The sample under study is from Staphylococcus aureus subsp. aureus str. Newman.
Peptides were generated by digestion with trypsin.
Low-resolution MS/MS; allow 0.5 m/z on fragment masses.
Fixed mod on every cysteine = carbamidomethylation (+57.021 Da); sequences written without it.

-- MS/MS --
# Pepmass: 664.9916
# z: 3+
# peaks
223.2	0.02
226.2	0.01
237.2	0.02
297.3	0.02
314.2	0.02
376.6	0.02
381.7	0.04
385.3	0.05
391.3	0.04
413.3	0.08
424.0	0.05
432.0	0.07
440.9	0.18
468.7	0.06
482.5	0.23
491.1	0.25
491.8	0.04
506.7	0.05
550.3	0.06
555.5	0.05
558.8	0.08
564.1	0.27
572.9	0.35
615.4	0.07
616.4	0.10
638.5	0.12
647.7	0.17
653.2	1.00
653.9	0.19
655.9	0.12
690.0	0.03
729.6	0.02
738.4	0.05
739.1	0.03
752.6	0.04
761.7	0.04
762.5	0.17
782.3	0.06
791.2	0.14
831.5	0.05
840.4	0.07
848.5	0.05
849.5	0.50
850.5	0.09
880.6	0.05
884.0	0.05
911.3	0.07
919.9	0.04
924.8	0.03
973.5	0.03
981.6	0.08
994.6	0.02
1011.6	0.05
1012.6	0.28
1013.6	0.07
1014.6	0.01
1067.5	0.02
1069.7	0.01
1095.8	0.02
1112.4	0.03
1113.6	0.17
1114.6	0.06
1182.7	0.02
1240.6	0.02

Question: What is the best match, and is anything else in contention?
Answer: {"FR(+10.01)VPQNQTYSFDDMVK(+8.01)": "99%"}

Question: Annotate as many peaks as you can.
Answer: y7 = 849.5, b9^2 = 572.9, y8 = 1012.6, b9-H2O^2 = 564.1, b8^2 = 491.1, b8-H2O^2 or a4 = 482.5, b7^2 = 440.9, y9 = 1113.6, y6 = 762.5, y13^2 = 791.2, b5 = 638.5, b10^2 or y15^3 = 616.4, y7 iso1 = 850.5, b8 = 981.6, b3 = 413.3, y8 iso1 = 1013.6, y5 = 615.4, y9 iso1 = 1114.6, b7 = 880.6, b15^2 = 919.9, y6^2 = 381.7, b6 = 752.6, b11^2 = 690.0, b2-NH3 = 297.3, y8-H2O = 994.6

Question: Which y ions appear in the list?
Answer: y5, y6, y7, y8, y9 and y13.

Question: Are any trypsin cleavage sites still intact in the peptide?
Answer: Missed sites: 0.

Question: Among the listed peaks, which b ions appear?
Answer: b3, b5, b6, b7, b8, b9, b11 and b15.

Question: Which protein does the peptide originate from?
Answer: Glutamate--tRNA ligase (gltX, A6QEI0), residues 157 to 172.